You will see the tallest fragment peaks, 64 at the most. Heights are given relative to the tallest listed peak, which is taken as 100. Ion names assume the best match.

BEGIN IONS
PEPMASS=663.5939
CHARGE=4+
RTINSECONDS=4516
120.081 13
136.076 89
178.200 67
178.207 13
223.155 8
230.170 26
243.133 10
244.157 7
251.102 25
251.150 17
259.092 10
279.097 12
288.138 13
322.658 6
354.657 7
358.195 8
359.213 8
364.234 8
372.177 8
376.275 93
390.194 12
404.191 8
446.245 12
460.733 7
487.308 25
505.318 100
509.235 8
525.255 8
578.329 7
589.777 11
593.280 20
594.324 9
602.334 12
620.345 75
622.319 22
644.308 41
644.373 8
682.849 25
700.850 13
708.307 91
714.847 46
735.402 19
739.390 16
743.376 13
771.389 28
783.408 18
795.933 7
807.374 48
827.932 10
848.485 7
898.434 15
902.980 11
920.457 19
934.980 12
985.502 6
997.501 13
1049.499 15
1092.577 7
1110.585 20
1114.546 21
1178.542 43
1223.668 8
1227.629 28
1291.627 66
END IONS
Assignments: y_1 = 376.275, y_2 = 505.318, y_3 = 620.345, y_4 = 783.408, y_5 = 898.434, y_6 = 997.501, y_7 = 1110.585, y_8 = 1223.668, b_1 = 359.213, b_2 = 446.245, b_3 = 593.280, b_4 = 708.307, b_5 = 807.374, b_6 = 920.457, b_7 = 1049.499, b_8 = 1178.542, b_9 = 1291.627, b_10^2 = 714.847, b_11^2 = 771.389, b_12^2 = 827.932, b_14^2 = 934.980, y_2-18 = 487.308, y_2-18^2 = 244.157, y_3-18 = 602.334, y_7-18 = 1092.577, b_4-64 = 644.308, b_5-64 = 743.376, b_7-64 = 985.502, b_8-64 = 1114.546, b_9-64 = 1227.629, int LH-28 = 223.155, int LE = 243.133, int DY-28 = 251.102, int LH = 251.150, int EE = 259.092, int DY = 279.097, int LHI = 364.234, int LEE = 372.177, int EELH = 509.235, imm. Y = 136.076, cleaved tag = 230.170
Peptide call: [TMT6plex]-ESM[Oxidation]DVLEELHILVDYDEK[TMT6plex]
Estimated probability: 0.99
Mods: a TMT 6/10/11-plex tag on the N-terminus, oxidation on M3 and a TMT 6/10/11-plex tag on K18 | Chemical formula: C111[13C]8H189N23[15N]2O40S | Matched intensity: 78% | Backbone bonds with an ion: 17 of 17 | Precursor neutral mass: 2650.346 Da | Residues the ladder does not order: none

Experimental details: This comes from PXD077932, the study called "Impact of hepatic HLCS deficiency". Species: Mus musculus. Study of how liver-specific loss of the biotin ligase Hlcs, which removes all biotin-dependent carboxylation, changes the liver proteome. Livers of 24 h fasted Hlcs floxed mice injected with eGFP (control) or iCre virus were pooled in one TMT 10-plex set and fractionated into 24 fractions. Recorded for this sample: run type: fraction series; material: liver; genotype: Hlcs floxed; time: 24 h fasted; tmt mix: eGFP-injected control and iCre-injected Hlcs liver knockout; fraction: 17. Proteins were cut into peptides with trypsin. Peptides were fragmented with HCD and the spectra were recorded on Orbitrap Fusion Lumos.